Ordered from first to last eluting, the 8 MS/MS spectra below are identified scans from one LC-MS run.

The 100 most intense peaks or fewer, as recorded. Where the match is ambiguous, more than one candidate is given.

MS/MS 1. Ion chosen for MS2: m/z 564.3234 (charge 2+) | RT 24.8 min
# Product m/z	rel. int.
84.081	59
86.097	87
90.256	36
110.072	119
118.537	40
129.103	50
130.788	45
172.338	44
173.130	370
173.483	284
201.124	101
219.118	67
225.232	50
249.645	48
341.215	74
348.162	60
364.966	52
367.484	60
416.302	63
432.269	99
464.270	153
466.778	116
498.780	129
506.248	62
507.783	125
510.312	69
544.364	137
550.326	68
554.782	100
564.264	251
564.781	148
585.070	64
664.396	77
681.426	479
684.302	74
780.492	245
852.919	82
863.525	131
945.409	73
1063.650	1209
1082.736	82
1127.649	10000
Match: SLM(ox)VHQRKL
Match probability: 90%
Alternative assignments: nothing close
Molecular formula: C48H86N16O13S; Calculated monoisotopic mass: 1126.6281 Da; Protein: SWI/SNF-related matrix-associated actin-dependent regulator of chromatin subfamily E member 1 (SMARCE1, Q969G3)
Peaks accounted for: precursor+ 1127.65, y5+ 681.43, a2+ 173.13, y6+ 780.49, y7++ 464.27, y4+ 544.36, b8++ 498.78, immonium H 110.07, b2+ 201.12, y7-CH4SO++ 432.27, immonium L/I 86.10, y5-NH3+ 664.40, y5++ 341.22, y3+ 416.30, b3+ 348.16, immonium K-NH3 84.08

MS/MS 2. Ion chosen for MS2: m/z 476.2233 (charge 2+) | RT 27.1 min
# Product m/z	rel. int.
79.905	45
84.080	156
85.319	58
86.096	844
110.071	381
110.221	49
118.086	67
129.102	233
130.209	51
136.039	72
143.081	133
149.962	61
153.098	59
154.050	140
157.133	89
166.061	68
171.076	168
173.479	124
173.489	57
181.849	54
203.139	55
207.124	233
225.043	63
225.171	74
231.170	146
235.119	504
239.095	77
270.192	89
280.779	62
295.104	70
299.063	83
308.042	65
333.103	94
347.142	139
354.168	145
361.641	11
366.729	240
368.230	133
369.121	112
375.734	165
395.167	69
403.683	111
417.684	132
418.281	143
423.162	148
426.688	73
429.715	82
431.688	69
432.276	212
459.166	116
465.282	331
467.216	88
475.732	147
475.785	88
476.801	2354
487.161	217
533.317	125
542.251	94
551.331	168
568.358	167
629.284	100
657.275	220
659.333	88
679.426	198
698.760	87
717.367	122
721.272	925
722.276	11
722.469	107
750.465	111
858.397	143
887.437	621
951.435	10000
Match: SM(ox)DHPHLV
Match probability: 99%
Alternative assignments: nothing close
Molecular formula: C40H62N12O13S; Calculated monoisotopic mass: 950.4280 Da; Protein: Receptor tyrosine-protein kinase erbB-4 (ERBB4, Q15303)
Peaks accounted for: precursor+ 951.44, b6+ 721.27, immonium L/I 86.10, immonium H 110.07, y4+ 465.28, b6-CH4SO+ 657.28, b4+ 487.16, b2-CH4SO+ 171.08, b4-CH4SO+ 423.16, y2+ 231.17, y3+ 368.23, b7++ 417.68, y6+ 717.37, a4+ 459.17, precursor-H2O++ 467.22, y1+ 118.09, b6+ isotope 722.28

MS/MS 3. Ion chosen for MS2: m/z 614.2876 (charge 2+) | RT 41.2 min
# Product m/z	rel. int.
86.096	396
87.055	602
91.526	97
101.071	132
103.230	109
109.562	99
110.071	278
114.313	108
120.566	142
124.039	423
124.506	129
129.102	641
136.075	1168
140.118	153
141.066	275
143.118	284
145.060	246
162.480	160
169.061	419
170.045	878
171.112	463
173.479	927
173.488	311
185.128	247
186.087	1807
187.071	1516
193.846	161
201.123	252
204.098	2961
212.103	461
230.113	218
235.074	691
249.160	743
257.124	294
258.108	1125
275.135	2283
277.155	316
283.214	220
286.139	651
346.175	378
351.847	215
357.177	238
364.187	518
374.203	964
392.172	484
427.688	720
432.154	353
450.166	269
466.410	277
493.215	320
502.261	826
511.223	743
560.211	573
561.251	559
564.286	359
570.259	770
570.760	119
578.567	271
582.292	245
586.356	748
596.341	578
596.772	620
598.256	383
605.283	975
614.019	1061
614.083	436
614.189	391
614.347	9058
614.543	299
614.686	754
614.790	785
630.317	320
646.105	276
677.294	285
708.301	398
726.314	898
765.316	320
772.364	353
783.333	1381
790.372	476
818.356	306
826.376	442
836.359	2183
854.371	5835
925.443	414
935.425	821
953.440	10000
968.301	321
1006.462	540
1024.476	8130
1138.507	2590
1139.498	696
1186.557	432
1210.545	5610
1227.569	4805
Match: YLSM(ox)SQGAVANA
Match probability: 99%
Alternative assignments: nothing close
Molecular formula: C51H82N14O19S; Calculated monoisotopic mass: 1226.5601 Da; Protein: RNA-binding protein 14 (RBM14, Q96PK6)
Peaks accounted for: b9+ 953.44, b10+ 1024.48, b8+ 854.37, precursor+ 1227.57, y2+ 204.10, y3+ 275.14, b8-H2O+ 836.36, y2-H2O+ 186.09, y2-NH3+ 187.07, b7+ 783.33, immonium Y 136.08, y3-NH3+ 258.11, precursor-H2O++ 605.28, y4+ 374.20, b6+ 726.31, y6+ 502.26, b9-H2O+ 935.43, a5+ 570.26, a2+ 249.16, b4+ 511.22, int SM(ox) 235.07, immonium N 87.06, b10-H2O+ 1006.46, b3+ 364.19, b8-CH4SO+ 790.37, int AV 171.11, a8+ 826.38, a9+ 925.44, b6-H2O+ 708.30, immonium L/I 86.10, b5+ 598.26, b3-H2O+ 346.18, y7+ 630.32, b7-H2O+ 765.32, b4-H2O+ 493.22, b2+ 277.16, y3-H2O+ 257.12, int AV-CO 143.12, int SM(ox)SQ 450.17, int LS 201.12, precursor-CH4SO++ 582.29, y4-NH3+ 357.18, immonium Q 101.07

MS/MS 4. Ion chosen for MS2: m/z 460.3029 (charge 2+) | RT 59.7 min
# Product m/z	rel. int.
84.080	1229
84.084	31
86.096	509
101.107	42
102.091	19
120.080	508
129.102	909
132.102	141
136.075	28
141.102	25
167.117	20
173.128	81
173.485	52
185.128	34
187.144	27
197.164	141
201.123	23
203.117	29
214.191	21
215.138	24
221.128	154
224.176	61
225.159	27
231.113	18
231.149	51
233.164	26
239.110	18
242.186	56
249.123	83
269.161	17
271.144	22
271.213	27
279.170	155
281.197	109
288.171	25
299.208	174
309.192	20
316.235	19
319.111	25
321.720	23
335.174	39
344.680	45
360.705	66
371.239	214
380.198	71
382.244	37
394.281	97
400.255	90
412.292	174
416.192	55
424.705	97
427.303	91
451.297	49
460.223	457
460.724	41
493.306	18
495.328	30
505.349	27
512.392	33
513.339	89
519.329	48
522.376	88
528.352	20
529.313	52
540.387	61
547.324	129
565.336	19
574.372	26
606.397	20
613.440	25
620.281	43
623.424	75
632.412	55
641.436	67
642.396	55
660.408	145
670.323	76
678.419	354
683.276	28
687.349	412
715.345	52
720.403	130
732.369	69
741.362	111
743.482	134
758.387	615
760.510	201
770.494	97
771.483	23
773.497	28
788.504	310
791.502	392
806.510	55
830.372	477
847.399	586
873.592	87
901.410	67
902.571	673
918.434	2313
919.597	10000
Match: KLGKITFI
Match probability: 90%
Alternative assignments: nothing close
Molecular formula: C45H78N10O10; Calculated monoisotopic mass: 918.5902 Da; Protein: Ubiquitin recognition factor in ER-associated degradation protein 1 (UFD1, Q92890)
Peaks accounted for: precursor+ 919.60, immonium K-NH3 84.08, immonium L/I 86.10, immonium F 120.08, y7+ 791.50, y6+ 678.42, b7+ 788.50, a7+ 760.51, b3+ 299.21, y2+ 279.17, y6-H2O+ 660.41, y1+ 132.10, b3-H2O+ 281.20, b7-H2O+ 770.49, b4+ 427.30, b5-H2O+ 522.38, b6-H2O+ 623.42, b6+ 641.44, b2-H2O+ 224.18, b5+ 540.39, b2+ 242.19, precursor-H2O++ 451.30, a1+ 101.11, a5+ 512.39, y7-H2O+ 773.50, b2-NH3+ 225.16, a3+ 271.21, a6+ 613.44, b7-NH3+ 771.48, a2+ 214.19, y4+ 493.31

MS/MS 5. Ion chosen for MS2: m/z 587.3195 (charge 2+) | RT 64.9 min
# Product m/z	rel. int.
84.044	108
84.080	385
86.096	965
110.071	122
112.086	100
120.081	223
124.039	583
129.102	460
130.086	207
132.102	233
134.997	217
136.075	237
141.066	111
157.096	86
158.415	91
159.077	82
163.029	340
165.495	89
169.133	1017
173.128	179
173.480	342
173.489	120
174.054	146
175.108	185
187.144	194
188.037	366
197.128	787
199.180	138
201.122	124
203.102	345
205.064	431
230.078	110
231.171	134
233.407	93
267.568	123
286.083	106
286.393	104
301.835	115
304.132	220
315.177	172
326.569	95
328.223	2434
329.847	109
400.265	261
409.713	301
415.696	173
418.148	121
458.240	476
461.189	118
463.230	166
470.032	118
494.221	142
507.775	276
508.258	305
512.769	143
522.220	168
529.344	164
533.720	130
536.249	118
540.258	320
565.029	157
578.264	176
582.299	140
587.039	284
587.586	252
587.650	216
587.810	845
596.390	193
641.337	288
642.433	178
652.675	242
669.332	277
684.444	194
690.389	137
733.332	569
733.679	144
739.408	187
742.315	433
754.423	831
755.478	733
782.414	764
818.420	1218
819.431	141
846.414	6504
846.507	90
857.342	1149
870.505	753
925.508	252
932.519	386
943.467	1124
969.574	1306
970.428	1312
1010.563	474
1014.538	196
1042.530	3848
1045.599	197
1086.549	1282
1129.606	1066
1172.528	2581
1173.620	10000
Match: GM(ox)VDARSIPVL
Match probability: 99%
Alternative assignments: nothing close
Molecular formula: C50H88N14O16S; Calculated monoisotopic mass: 1172.6223 Da; Protein: Ubiquitin-conjugating enzyme E2 variant 2 (UBE2V2, Q15819)
Peaks accounted for: b8+ 846.41, b10+ 1042.53, y3+ 328.22, y9+ 969.57, a8+ 818.42, b9+ 943.47, immonium L/I 86.10, b8-CH4SO+ 782.41, y8+ 870.51, y7+ 755.48, b7+ 733.33, b2+ 205.06, b7-CH4SO+ 669.33, y1+ 132.10, b3+ 304.13, a10+ 1014.54, y6+ 684.44, int ARS 315.18, b9-H2O++ 463.23, b10-H2O++ 512.77, b6-CH4SO+ 582.30, y2+ 231.17, b2-CH4SO+ 141.07, immonium R-NH3 112.09

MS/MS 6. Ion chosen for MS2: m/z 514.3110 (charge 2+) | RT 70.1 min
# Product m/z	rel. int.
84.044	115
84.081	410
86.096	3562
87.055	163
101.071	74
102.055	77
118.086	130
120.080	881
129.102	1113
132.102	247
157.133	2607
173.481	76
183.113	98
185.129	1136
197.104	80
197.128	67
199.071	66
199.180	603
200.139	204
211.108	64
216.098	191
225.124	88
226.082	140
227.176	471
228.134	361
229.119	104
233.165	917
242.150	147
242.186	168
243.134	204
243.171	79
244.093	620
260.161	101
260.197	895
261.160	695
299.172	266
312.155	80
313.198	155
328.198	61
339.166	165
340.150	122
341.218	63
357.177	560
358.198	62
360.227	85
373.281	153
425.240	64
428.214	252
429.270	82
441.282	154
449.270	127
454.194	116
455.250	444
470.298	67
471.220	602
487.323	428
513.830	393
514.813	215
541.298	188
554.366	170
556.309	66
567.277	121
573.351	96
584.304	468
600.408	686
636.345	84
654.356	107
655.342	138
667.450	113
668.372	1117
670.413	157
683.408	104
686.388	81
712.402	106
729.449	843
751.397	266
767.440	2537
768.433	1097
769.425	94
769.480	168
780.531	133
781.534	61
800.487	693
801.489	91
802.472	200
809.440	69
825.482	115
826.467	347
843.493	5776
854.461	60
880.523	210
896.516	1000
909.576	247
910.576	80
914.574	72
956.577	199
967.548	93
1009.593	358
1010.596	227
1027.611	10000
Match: AINELNIKL
Match probability: 99%
Alternative assignments: nothing close
Molecular formula: C46H82N12O14; Calculated monoisotopic mass: 1026.6073 Da; Protein: A-kinase anchor protein 9 (AKAP9, Q99996)
Peaks accounted for: precursor+ 1027.61, y7+ 843.49, immonium L/I 86.10, a2+ 157.13, b2+ 185.13, b8+ 896.52, y2+ 260.20, y6+ 729.45, y5+ 600.41, int NE 244.09, int NELN 471.22, int INE 357.18, y4+ 487.32, immonium K-NH3 84.08, int IN 228.13, y7-NH3+ 826.47, b7-NH3+ 751.40, b3+ 299.17, b4+ 428.21, y1+ 132.10, int EL 243.13, int IN-CO 200.14, y8+ 956.58, int NE-CO 216.10, b5+ 541.30, y2-H2O+ 242.19, int INE-H2O 339.17, immonium N 87.06, y3+ 373.28, int NE-H2O 226.08, b6+ 655.34, immonium E-H2O 84.04, y7-H2O+ 825.48, int EL-H2O 225.12, y2-NH3+ 243.17, immonium E 102.06, y4-NH3+ 470.30, int LNI 341.22
Another precursor seems to contribute: FLVGRPPEL (2+), giving b2+ 261.16, y3+ 358.20, b3+ 360.23, y4+ 455.25, b5+ 573.35, y6+ 668.37, y7+ 767.44, y8+ 880.52

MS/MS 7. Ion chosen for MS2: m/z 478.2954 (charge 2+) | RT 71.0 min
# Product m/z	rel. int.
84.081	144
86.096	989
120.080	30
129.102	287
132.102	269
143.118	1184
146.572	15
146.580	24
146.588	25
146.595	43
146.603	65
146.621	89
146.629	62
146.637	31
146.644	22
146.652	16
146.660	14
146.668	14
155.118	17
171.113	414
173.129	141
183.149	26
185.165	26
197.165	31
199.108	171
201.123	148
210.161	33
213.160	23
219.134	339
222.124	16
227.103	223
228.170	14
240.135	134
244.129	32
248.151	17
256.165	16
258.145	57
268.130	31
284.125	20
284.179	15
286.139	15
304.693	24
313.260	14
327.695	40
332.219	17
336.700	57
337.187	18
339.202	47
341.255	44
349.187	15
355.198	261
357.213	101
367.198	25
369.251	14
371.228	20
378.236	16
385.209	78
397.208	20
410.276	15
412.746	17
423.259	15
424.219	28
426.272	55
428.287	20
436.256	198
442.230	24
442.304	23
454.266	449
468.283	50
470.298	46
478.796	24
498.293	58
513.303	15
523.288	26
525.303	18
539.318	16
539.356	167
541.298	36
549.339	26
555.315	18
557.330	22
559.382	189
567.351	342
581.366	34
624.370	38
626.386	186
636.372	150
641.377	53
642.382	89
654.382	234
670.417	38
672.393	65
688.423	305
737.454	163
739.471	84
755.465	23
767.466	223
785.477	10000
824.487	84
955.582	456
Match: GLPEKVLSL
Match probability: 99%
Alternative assignments: nothing close
Molecular formula: C44H78N10O13; Calculated monoisotopic mass: 954.5750 Da; Protein: Large ribosomal subunit protein mL37 (MRPL37, Q9BZE1)
Peaks accounted for: y7+ 785.48, a2+ 143.12, immonium L/I 86.10, precursor+ 955.58, int PEKV 454.27, b2+ 171.11, int PEKVL 567.35, y2+ 219.13, y6+ 688.42, y1+ 132.10, int PEK 355.20, int PEKVLS 654.38, y7-H2O+ 767.47, int PE 227.10, y5+ 559.38, int PE-CO 199.11, b7+ 737.45, y2-H2O+ 201.12, immonium K-NH3 84.08, int EK-H2O 240.14, int EKV 357.21, b8+ 824.49, int EK 258.15, int LPEK 468.28, int EKV-H2O 339.20, int EKVL 470.30, int KVL 341.26, b6+ 624.37, y6-H2O+ 670.42, int VL-CO 185.17, int VL 213.16, b4+ 397.21, int KVLS 428.29, int PEK-H2O 337.19, b5+ 525.30, y3+ 332.22, b8++ 412.75, int KV 228.17

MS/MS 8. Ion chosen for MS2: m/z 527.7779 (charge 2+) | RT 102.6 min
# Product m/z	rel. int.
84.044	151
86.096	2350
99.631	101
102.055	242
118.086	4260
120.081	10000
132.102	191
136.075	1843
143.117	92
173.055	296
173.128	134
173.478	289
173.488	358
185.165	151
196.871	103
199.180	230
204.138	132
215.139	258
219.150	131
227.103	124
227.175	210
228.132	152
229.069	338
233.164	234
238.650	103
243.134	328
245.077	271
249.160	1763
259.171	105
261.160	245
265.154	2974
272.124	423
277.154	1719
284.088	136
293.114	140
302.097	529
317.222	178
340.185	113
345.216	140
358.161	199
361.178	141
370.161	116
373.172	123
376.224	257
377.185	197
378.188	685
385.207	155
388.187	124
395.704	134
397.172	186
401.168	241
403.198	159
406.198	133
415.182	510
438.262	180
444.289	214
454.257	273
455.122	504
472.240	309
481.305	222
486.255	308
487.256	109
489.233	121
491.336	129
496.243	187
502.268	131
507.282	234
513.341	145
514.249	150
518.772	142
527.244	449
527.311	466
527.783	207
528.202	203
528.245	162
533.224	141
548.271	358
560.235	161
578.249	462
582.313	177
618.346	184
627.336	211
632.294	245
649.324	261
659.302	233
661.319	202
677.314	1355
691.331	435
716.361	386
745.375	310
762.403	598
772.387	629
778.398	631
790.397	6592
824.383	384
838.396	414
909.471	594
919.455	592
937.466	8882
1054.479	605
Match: YLVGDELFV
Match probability: 99%
Alternative assignments: nothing close
Molecular formula: C51H75N9O15; Calculated monoisotopic mass: 1053.5383 Da; Protein: Serine/threonine-protein kinase PAK 2 (PAK2, Q13177)
Peaks accounted for: immonium F 120.08, b8+ 937.47, b7+ 790.40, y1+ 118.09, y2+ 265.15, immonium L/I 86.10, immonium Y 136.08, a2+ 249.16, b2+ 277.15, b6+ 677.31, y7+ 778.40, b7-H2O+ 772.39, a7+ 762.40, a8+ 909.47, b8-H2O+ 919.46, int GDE 302.10, int GDEL 415.18, int VGD 272.12, b5+ 548.27, int EL 243.13, int GD 173.06, int DE 245.08, int EL-CO 215.14, b3+ 376.22, int LF 261.16, immonium E 102.06, int VGDE 401.17, y4+ 507.28, int LF-CO 233.16, b6-H2O+ 659.30, y6-H2O+ 661.32, int DEL 358.16, int LVGD 385.21, immonium E-H2O 84.04, precursor-H2O++ 518.77, int GDE-H2O 284.09

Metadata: Material from Homo sapiens was analysed. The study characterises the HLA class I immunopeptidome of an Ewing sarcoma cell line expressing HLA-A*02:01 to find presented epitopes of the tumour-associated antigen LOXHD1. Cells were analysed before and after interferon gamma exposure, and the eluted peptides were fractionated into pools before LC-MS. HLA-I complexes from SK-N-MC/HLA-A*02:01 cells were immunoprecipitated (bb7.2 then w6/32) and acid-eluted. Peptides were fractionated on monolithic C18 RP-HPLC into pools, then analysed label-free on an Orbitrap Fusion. Sample details: run type: fraction series; strain: SK-N-MC expressing HLA-A*02:01; material: cells; health: Ewing sarcoma; treatment: untreated; extract: HLA class I peptides (bb7.2 immunoprecipitation); fraction: 5. Protease: none. Tandem mass spectra were obtained on Orbitrap Fusion.